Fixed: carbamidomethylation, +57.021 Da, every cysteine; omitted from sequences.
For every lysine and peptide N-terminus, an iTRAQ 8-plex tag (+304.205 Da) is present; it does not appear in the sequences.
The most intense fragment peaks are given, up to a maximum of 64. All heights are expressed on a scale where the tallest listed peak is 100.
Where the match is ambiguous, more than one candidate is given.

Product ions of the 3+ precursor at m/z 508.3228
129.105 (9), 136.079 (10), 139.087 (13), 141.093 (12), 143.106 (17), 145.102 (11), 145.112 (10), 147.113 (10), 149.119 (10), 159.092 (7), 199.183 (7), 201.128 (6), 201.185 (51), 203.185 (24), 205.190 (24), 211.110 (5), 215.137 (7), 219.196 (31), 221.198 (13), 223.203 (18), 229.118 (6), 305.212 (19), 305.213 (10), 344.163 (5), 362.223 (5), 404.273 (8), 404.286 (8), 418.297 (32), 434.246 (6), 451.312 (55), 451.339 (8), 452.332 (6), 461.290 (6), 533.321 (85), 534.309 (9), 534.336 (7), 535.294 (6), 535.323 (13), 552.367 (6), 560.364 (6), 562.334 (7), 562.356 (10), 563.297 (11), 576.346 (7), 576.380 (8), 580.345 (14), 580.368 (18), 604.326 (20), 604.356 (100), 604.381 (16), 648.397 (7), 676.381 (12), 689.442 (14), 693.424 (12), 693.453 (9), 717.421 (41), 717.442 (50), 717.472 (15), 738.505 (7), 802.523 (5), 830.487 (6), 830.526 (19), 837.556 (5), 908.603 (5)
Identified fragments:
  305.212 tag ion
  418.297 b1
  451.312 y1
  533.321 b2
  562.356 y2-H2O
  580.368 y2
  604.356 b3
  693.453 y3
  717.442 b4
  830.526 b5
Possible sequences:
  LDALLLEK 0.99
Modified residues: only the fixed ones; Mass error: -8.3 ppm; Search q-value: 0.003; From protein: GRIP domain-containing protein (GCC2, A0ABI7VZH0); Residues: 110-117

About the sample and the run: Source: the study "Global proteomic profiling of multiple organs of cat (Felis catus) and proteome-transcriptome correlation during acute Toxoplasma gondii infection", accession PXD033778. The material is from Felis catus. Sample conditions: time: 7 days post-infection. Proteolysis was carried out with trypsin. These spectra were measured on TripleTOF 5600.